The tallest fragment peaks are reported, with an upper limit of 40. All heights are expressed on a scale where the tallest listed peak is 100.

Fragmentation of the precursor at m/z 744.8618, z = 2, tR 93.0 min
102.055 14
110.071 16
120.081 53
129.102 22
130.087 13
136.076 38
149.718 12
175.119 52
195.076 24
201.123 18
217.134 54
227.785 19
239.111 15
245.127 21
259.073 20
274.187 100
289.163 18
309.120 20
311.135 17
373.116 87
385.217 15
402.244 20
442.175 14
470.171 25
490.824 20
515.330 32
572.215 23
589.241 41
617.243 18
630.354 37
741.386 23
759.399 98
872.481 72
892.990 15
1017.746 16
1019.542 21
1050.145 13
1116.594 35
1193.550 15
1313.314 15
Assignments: 175.119 y1 | 289.163 y2 | 402.244 y3 | 515.330 y4 | 630.354 y5 | 759.399 y6 | 872.481 y7 | 1019.542 y8 | 1116.594 y9 | 259.073 b2 | 373.116 b3 | 470.171 b4 | 617.243 b5 | 385.217 y3-NH3 | 741.386 y6-H2O | 195.076 b2-CH4SO | 309.120 b3-CH4SO | 442.175 a4 | 589.241 a5 | 217.134 int PF-CO | 245.127 int PF | 102.055 E immonium | 120.081 F immonium
Putative peptide: [-17.0265]-QM[+15.9949]NPFIEDILNR
Probability correct: 99%
Lower-ranked matches: nothing close
Elemental formula: C65H101N17O21S
Precursor mass error: +0.8 ppm
Cleavages seen: 10 of 11
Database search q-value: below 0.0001
From protein: Exportin-T (XPOT, O43592)
Location: 558-569
Precursor neutral mass: 1487.709 Da
Order not fixed by the main ion series: Q1-M2

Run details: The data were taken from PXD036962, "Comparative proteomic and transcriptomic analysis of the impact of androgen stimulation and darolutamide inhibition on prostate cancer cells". The sample originates from Homo sapiens. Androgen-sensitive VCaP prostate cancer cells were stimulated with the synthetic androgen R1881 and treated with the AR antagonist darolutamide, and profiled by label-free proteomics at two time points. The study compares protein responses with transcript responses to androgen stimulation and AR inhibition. Conditions of this sample: strain: VCaP; material: prostate cancer cell line. Cleaved with trypsin. Tandem mass spectra were obtained on Q Exactive Plus by means of HCD fragmentation.